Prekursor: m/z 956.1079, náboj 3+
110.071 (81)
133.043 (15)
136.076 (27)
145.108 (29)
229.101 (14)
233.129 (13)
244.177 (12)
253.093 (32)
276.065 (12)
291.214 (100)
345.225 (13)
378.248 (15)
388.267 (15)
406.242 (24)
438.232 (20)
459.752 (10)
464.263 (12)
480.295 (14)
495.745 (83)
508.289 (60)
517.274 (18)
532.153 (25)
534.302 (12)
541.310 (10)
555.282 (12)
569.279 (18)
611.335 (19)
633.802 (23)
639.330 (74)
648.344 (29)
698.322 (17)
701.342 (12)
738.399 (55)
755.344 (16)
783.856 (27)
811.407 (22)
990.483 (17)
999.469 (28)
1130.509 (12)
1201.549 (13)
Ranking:
  [+144.1021]-VTYMVHDFEEGGGVAMGMYNQDK[+144.1021] (very strong)
Mods: an iTRAQ 4-plex tag on the N-terminus and an iTRAQ 4-plex tag on K23; Calculated monoisotopic mass: 2865.3016 Da; Mass error: +0.1 ppm; Backbone bonds with an ion: 20 of 22; Taxon: Mus musculus; Order taken from the database: G17-M18
Explained peaks: 110.071 [H immonium] | 136.076 [Y immonium] | 145.108 [intact tag] | 244.177 [b1] | 253.093 [internal HD] | 291.214 [y1] | 345.225 [b2] | 406.242 [y2] | 438.232 [b6++] | 480.295 [a3] | 495.745 [b7++] | 508.289 [b3] | 517.274 [y3-NH3] | 534.302 [y3] | 569.279 [b8++] | 611.335 [a4] | 633.802 [b9++] | 639.330 [b4] | 648.344 [y4] | 698.322 [b10++] | 738.399 [b5] | 755.344 [b12++] | 783.856 [b13++] | 811.407 [y5] | 990.483 [b7] | 999.469 [y7] | 1130.509 [y8] | 1201.549 [y9]

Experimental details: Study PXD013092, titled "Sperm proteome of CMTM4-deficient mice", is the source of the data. Material from Mus musculus was analysed. Recorded for this sample: material: sperm; itraq mix: Cmtm4 knockout and wild type. Proteolysis was carried out with trypsin. What were the spectra measured on? Q Exactive.